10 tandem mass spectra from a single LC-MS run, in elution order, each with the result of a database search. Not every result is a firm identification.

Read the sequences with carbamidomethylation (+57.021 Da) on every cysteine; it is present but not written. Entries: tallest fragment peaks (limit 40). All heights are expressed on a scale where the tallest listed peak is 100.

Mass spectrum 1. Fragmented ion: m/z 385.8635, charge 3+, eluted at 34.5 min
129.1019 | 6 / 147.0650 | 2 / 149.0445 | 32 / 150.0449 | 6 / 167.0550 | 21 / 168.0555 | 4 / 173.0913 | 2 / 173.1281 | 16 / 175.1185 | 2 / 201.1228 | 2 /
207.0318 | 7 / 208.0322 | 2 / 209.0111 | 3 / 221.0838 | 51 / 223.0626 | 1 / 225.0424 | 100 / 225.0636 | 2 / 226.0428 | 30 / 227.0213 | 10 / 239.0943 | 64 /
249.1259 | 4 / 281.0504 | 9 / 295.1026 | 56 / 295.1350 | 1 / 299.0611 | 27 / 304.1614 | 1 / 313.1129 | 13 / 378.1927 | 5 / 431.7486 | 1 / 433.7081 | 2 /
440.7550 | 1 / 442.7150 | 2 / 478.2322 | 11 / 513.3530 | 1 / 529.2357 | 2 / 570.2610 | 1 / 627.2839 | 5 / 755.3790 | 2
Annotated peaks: y1 175.1185 | y2 304.1614 | y4 570.2610 | y5 627.2839 | y6 755.3790 | y6++ 378.1927 | y7++ 442.7150 | y8++ 478.2322 | b2 201.1228 | y7-H2O++ 433.7081 | a2 173.1281
ID: SIAEKGHEER (confidence 90%)
PTMs: none
Chemical formula: C47H78N16O18
Share of listed intensity explained: 10%
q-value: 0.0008
Specificity: one end was not made by the enzyme

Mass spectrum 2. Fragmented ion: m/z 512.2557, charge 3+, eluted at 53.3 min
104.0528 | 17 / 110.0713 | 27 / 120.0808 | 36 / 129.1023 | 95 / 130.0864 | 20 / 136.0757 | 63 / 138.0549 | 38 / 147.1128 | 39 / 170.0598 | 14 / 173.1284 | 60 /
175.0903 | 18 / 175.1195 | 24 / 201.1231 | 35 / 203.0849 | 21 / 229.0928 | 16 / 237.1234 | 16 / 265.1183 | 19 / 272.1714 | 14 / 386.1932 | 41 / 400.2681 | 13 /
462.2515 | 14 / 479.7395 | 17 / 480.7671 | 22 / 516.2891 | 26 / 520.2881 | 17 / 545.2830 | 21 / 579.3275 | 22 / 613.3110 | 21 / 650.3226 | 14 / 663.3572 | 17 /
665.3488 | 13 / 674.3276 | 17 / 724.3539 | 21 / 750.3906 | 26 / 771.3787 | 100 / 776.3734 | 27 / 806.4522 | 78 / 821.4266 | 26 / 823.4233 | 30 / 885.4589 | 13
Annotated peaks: y1 147.1128 | y5 545.2830 | y6 674.3276 | y7 771.3787 | y7++ 386.1932 | b2 229.0928 | y1-H2O 129.1023 | y1-NH3 130.0864 | immonium H 110.0713 | immonium F 120.0808 | immonium Y 136.0757
ID: NNGVTYLPEGGFHK with an M+2 precursor (confidence 90%)
PTMs: none
Chemical formula: C69H101N19O21
Share of listed intensity explained: 40%
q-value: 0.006

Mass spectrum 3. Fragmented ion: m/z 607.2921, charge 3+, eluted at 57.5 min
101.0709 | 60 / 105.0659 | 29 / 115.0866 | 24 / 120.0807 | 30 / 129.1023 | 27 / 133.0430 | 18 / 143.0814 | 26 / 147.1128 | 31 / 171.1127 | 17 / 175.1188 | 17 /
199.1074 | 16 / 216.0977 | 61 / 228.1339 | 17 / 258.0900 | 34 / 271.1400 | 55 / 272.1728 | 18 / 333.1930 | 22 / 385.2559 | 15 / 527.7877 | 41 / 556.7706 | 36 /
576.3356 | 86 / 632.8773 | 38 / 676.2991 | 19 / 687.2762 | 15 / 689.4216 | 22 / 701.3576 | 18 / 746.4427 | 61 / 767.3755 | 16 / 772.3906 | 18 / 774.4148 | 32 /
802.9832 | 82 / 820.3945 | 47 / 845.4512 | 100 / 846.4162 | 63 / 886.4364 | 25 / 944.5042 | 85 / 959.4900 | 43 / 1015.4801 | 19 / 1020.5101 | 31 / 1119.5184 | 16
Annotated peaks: y1 147.1128 | y8 820.3945 | y10 1020.5101 | b7 687.2762 | y1-H2O 129.1023 | immonium C(cam) 133.0430
ID: TGCD[-18.0106]SLAISIGTSHGAYK (confidence 15%); T[-18.0106]GCDSLAISIGTSHGAYK (confidence 15%); TGCDS[-18.0106]LAISIGTSHGAYK (confidence 10%)
These differ only in where the modification sits.

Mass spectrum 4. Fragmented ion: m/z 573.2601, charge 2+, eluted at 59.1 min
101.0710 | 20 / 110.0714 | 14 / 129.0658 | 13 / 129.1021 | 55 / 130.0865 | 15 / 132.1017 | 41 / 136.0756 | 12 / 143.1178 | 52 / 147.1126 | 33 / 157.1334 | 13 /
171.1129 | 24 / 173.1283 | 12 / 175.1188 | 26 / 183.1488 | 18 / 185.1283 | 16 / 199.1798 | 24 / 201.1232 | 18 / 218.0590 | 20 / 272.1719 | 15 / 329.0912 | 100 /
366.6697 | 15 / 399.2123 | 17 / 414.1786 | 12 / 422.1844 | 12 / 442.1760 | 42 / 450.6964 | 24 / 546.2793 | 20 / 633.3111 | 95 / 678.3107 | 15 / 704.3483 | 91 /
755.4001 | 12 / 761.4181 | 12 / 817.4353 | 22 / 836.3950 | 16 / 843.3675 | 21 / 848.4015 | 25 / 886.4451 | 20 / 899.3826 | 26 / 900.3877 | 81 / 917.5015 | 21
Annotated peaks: y1 175.1188 | y3 399.2123 | y4 546.2793 | y5 633.3111 | y6 704.3483 | y7 817.4353 | b2 218.0590 | b3 329.0912 | b4 442.1760 | a4 414.1786 | immonium H 110.0714
ID: CGQ[-17.0265]LASFSHR (confidence 90%)
PTMs: ammonia loss on Q3
Chemical formula: C48H72N16O15S
Share of listed intensity explained: 40%
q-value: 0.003

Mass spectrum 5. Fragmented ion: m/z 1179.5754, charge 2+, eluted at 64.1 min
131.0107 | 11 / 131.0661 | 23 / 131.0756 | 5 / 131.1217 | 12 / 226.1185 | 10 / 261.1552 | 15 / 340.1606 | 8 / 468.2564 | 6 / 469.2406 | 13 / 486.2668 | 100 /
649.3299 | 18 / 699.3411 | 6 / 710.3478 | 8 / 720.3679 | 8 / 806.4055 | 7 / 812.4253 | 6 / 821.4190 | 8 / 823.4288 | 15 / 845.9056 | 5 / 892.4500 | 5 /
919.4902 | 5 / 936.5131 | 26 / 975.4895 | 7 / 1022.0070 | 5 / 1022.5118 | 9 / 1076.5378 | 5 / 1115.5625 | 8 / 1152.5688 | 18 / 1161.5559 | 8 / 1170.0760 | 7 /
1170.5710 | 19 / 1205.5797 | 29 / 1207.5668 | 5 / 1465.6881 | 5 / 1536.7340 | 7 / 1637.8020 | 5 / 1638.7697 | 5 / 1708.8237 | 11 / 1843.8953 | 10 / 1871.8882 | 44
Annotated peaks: y2 261.1552 | y4 486.2668 | y5 649.3299 | y6 720.3679 | y7 821.4190 | y8 892.4500 | y10 1152.5688 | y17++ 1022.0070 | b7 699.3411 | b8 812.4253 | b9 975.4895 | b10 1076.5378 | b11 1205.5797 | b13 1465.6881 | b14 1536.7340 | b16 1708.8237 | b17 1871.8882 | y4-H2O 468.2564 | y4-NH3 469.2406 | b16-H2O++ 845.9056 | a17 1843.8953 | parent-H2O++ 1170.0760 | parent-NH3++ 1170.5710 | PQ internal 226.1185 | PQN internal 340.1606 | y17++ M+1 1022.5118
ID: AGADRVELYTEPYATAYPQNK with an M+1 precursor (confidence 99%)
PTMs: none
Chemical formula: C105H157N27O35
Share of listed intensity explained: 73%
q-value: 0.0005

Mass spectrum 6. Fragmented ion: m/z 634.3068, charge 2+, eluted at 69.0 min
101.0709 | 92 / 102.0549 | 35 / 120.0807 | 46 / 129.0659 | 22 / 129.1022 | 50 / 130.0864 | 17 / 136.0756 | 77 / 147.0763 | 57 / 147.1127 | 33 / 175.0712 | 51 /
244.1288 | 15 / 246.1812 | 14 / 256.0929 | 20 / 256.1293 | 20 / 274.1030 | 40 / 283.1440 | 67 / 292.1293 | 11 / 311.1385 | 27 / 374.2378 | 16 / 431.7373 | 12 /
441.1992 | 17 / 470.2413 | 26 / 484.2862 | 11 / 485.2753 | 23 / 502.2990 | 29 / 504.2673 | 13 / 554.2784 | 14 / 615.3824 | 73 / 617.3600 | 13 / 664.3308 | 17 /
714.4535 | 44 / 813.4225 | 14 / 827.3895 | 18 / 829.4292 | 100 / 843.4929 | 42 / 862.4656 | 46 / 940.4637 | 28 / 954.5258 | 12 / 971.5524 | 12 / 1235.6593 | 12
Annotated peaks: y1 147.1127 | y7 862.4656 | y7++ 431.7373 | b3 274.1030 | y1-H2O 129.1022 | y1-NH3 130.0864 | b3-H2O 256.0929 | immonium Y 136.0756
ID: ASDMPYNIDLK with an M+1 precursor (confidence 75%)

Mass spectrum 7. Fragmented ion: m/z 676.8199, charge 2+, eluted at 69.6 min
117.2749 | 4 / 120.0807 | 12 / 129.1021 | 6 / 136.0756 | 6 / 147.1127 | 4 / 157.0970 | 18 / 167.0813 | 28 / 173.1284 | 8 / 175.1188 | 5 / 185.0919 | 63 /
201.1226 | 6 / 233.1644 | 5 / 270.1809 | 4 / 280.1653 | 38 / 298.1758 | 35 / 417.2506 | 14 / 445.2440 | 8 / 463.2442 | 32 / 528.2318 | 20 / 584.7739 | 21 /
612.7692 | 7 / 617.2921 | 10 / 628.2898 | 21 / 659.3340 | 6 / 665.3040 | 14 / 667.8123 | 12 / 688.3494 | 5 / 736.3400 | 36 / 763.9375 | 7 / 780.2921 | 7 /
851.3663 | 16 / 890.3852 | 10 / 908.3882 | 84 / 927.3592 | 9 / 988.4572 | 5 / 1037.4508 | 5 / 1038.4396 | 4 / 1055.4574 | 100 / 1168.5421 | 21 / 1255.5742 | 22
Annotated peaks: y1 147.1127 | y3 463.2442 | y5 665.3040 | y6 736.3400 | y7 851.3663 | y8 908.3882 | y9 1055.4574 | y9++ 528.2318 | y10 1168.5421 | y10++ 584.7739 | y11 1255.5742 | y11++ 628.2898 | b2 185.0919 | b3 298.1758 | b4 445.2440 | b6 617.2921 | b9 890.3852 | y1-H2O 129.1021 | y9-H2O 1037.4508 | y9-NH3 1038.4396 | b2-H2O 167.0813 | b3-H2O 280.1653 | a2 157.0970 | a3 270.1809 | a4 417.2506 | parent-H2O++ 667.8123 | SI-CO internal 173.1284 | SI internal 201.1226 | immonium F 120.0807
ID: PSIFGDASDCRK (confidence 99%)
PTMs: only the fixed ones
Chemical formula: C56H89N17O20S
Share of listed intensity explained: 91%
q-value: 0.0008
Specificity: one end was not made by the enzyme

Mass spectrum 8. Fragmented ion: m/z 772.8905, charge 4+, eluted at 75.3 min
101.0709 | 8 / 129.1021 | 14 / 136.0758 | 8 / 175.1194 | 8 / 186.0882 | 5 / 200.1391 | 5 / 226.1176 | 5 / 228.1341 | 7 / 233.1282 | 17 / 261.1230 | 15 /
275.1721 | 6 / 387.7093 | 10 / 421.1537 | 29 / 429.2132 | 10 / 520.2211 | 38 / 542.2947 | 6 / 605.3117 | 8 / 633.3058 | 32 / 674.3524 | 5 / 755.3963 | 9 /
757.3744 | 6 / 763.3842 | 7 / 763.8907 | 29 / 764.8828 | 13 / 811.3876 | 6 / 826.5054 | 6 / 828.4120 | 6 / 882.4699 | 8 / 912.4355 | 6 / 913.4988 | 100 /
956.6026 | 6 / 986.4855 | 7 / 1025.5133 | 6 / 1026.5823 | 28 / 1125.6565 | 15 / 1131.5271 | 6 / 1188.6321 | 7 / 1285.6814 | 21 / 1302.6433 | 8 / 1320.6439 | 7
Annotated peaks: y1 175.1194 | y8++ 387.7093 | y12 1131.5271 | b2 228.1341 | b4 429.2132 | b5 542.2947 | b7 757.3744 | b8 828.4120 | b8-NH3 811.3876 | a1 101.0709 | a2 200.1391
ID: QVSNITNALSGQVAGVQTTSGN[+0.9840]GQPGTGSTVR with an M+1 precursor (confidence 80%)

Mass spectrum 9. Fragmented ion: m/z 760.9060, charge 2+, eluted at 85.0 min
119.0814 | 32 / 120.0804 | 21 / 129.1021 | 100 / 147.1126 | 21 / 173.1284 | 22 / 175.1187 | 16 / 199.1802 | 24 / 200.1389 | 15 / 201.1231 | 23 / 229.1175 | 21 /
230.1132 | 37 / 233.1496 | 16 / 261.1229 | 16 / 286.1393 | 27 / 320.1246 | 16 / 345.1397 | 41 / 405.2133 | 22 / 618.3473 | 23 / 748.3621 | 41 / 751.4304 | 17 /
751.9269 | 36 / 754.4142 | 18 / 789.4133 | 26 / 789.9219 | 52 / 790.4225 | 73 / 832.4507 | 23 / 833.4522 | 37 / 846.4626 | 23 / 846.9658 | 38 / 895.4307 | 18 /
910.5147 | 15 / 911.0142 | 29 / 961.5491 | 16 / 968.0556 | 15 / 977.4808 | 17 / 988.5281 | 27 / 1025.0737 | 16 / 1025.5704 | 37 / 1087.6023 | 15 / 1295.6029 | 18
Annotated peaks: y2 233.1496 | y5 618.3473 | y8 988.5281 | y9 1087.6023 | b2 229.1175 | b3 286.1393 | a2 201.1231 | immonium F 120.0804
ID: IDGFVEQLKQETL with an M+1 precursor (confidence 90%)
PTMs: none
Chemical formula: C68H110N16O23
Share of listed intensity explained: 16%
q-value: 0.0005

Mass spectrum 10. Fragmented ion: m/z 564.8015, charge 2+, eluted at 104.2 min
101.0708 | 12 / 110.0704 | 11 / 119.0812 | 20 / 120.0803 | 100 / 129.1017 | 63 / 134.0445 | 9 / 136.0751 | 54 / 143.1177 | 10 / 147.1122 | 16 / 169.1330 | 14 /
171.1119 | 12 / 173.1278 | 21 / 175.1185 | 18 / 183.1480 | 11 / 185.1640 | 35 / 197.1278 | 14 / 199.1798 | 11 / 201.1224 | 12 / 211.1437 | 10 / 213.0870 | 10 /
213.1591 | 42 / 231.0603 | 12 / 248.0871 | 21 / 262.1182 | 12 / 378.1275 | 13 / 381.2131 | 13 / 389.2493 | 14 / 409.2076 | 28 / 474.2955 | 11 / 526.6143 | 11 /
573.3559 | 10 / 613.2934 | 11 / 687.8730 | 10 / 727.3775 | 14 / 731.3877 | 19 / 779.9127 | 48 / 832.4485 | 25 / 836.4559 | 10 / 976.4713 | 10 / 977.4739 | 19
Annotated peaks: y1 134.0445 | y2 248.0871 | b2 213.1591 | y2-NH3 231.0603 | y3-NH3 378.1275 | a2 185.1640 | PDPV internal 409.2076 | immonium F 120.0803
ID: VILPDPVFND (confidence 55%)

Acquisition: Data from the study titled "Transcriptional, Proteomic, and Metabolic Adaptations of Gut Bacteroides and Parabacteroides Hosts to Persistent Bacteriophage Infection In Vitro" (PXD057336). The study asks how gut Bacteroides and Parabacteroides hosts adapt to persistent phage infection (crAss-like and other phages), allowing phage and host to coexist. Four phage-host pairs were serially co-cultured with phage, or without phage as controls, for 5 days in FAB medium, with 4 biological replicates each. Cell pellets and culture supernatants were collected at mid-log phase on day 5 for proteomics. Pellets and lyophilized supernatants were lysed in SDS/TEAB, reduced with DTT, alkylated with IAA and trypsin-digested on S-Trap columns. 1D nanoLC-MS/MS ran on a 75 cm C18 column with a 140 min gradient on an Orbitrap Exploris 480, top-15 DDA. The digest was prepared with trypsin. For these measurements the instrument was Orbitrap Exploris 480 and fragmentation was done by HCD.